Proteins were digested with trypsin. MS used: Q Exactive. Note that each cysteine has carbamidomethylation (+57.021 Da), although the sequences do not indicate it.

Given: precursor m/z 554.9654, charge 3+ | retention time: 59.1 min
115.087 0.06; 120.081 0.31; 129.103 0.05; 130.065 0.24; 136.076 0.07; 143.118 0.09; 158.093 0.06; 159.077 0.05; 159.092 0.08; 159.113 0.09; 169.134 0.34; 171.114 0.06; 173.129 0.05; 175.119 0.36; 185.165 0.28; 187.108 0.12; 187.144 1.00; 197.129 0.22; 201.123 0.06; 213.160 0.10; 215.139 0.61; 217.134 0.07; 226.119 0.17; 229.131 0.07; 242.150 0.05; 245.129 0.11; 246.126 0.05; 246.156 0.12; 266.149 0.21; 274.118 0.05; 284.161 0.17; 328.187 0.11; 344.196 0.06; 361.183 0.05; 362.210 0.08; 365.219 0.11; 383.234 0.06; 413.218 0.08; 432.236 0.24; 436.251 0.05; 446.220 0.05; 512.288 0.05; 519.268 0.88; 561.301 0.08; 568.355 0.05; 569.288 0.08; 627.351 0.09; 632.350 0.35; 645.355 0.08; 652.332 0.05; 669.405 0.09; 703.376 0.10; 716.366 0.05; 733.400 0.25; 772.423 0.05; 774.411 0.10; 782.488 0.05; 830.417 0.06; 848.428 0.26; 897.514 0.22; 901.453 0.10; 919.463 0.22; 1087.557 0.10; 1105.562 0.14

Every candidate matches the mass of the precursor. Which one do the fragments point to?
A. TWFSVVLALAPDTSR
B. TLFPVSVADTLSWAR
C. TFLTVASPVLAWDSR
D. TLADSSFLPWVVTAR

Final answer: B, TLFPVSVADTLSWAR.

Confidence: confident
Peak identities: 175.119 = y_1, 246.156 = y_2, 432.236 = y_3, 519.268 = y_4, 632.350 = y_5, 733.400 = y_6, 848.428 = y_7, 919.463 = y_8, 1105.562 = y_10, 215.139 = b_2, 362.210 = b_3, 645.355 = b_6, 158.093 = y_1-NH3, 229.131 = y_2-NH3, 830.417 = y_7-H2O, 901.453 = y_8-H2O, 1087.557 = y_10-H2O, 772.423 = y_14-H2O++, 197.129 = b_2-H2O, 344.196 = b_3-H2O, 627.351 = b_6-H2O, 187.144 = a_2, 143.118 = internal-VA-CO, 159.113 = internal-VS-CO, 171.114 = internal-VA, 173.129 = internal-LS-CO, 187.108 = internal-VS, 201.123 = internal-LS, 217.134 = internal-FP-CO, 245.129 = internal-FP, 246.126 = internal-SW-CO, 266.149 = internal-PVS-H2O, 274.118 = internal-SW, 284.161 = internal-PVS, 120.081 = immonium F, 159.092 = immonium W